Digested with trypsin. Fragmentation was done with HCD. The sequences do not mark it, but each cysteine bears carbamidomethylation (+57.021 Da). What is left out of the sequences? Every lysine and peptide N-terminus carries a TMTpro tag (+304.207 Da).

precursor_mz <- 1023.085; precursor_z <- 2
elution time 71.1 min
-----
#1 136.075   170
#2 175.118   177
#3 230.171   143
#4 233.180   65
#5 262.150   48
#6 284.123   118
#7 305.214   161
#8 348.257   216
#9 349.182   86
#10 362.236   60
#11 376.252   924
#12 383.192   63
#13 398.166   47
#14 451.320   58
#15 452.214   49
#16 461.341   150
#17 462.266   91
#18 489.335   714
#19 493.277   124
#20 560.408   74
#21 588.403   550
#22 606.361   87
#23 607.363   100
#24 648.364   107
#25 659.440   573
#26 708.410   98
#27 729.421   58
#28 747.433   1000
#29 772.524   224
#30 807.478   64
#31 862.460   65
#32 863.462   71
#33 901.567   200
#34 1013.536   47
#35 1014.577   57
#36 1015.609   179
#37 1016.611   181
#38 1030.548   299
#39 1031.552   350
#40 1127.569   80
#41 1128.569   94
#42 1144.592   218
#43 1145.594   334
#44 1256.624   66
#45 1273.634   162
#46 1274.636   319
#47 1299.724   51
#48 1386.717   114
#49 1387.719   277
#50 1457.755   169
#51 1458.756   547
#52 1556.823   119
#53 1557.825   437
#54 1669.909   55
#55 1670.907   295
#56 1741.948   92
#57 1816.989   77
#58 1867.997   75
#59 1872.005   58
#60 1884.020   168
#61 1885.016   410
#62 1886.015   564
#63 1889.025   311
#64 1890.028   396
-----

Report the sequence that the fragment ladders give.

The uncharged mass of the precursor at m/z 1023.085 (2+) is 2044.155 Da.

y series, C-terminal end first, starting from the mass of water plus a proton (19.018):
y1 175.118: +156.100 = R
y2 262.150: +87.032 = S
y3 349.182: +87.032 = S
y4 462.266: +113.084 = L/I
y? 648.364: +186.098 = possibly W, or S + V (order not shown)
y? 747.433: +99.069 = V
y? 862.460: +115.027 = D
y? 1030.548: +168.088 = possibly A + P (order not shown)
y? 1144.592: +114.044 = N
y? 1273.634: +129.042 = E
y? 1386.717: +113.083 = L/I
y? 1457.755: +71.038 = A
y? 1556.823: +99.068 = V
y? 1669.909: +113.086 = L/I
How far from the last y ion to MH+? 375.25 = A with the terminal +304.21

b series, N-terminal residue first, counted from a proton (1.007):
b1 376.252: +375.245 = A with the terminal +304.21
b2 489.335: +113.083 = L/I
b3 588.403: +99.068 = V
b4 659.440: +71.037 = A
b5 772.524: +113.084 = L/I
b6 901.567: +129.043 = E
b7 1015.609: +114.042 = N

Result: ALVALEN<gap 168.088>DV<gap 186.098>LSSR, incomplete where a mass is shown. L stands for leucine or isoleucine, which have the same mass.

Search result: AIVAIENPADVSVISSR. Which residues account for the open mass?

PA accounts for the 168.088 gap (calc. 168.090).
SV accounts for the 186.098 gap (calc. 186.100).
Its calculated mass is 2044.149 Da, and the precursor gives 2044.155.

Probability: 99%
Interpreted peaks:
mz,ion
175.12,y1
262.15,y2
284.12,internal PAD
305.21,intact tag
348.26,a1
349.18,y3
376.25,b1
383.19,internal PADV
398.17,internal NPAD
461.34,a2
462.27,y4
489.34,b2
560.41,a3
588.40,b3
648.36,y6
659.44,b4
729.42,y7-H2O
747.43,y7
772.52,b5
862.46,y8
863.46,y8 M+1
901.57,b6
1015.61,b7
1016.61,b7 M+1
1030.55,y10
1031.55,y10 M+1
1127.57,y11-NH3
1128.57,y11-NH3 M+1
1144.59,y11
1273.63,y12
1386.72,y13
1457.76,y14
1556.82,y15
1669.91,y16